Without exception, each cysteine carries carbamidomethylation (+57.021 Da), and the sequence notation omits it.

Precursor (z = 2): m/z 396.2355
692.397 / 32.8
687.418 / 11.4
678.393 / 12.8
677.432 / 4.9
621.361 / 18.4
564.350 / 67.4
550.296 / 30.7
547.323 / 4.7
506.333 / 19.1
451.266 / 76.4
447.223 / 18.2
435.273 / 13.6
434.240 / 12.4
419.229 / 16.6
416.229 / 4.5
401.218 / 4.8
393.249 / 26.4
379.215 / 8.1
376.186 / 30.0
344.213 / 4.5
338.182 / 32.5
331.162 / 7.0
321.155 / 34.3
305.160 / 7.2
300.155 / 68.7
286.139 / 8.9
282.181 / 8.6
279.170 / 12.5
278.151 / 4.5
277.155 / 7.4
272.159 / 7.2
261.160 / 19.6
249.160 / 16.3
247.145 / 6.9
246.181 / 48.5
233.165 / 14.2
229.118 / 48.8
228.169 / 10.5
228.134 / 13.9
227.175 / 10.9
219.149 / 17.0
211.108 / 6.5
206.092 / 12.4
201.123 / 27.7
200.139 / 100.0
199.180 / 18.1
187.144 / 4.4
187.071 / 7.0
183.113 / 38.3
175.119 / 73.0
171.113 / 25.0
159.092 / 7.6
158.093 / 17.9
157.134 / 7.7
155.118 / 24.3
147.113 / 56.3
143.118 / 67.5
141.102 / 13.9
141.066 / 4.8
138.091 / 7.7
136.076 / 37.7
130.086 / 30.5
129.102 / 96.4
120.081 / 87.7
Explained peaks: {"y1 +K": 147.113, "y2 +V": 246.181, "y3 +F": 393.249, "y4 +L": 506.333, "y5 +D": 621.361, "y6 +A": 692.397, "b2 +VA": 171.113, "b3 +D": 286.139, "y1-H2O": 129.102, "y1-NH3": 130.086, "y2-H2O": 228.169, "a2": 143.118, "int(ADL)": 300.155, "int(DLF)": 376.186, "int(ADLF)": 447.223, "F immonium": 120.081}
Sequence: VADLFVK
Posterior probability: 0.99
Mods: none
Molecular formula: C38H62N8O10
Error: -3.1 ppm
Share of listed intensity explained: 40%
Cleavages seen: 6 of 6
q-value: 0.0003
Protein: HNH nuclease domain-containing protein (TDE_0228, Q73R63)
Protein's organism: Treponema denticola
Residues the ladder does not order: none

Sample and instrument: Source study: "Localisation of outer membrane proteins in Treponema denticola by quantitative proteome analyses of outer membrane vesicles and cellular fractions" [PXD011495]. Source species: Treponema denticola ATCC 35405. Proteins were subjected to digestion with trypsin. Instrument: Q Exactive.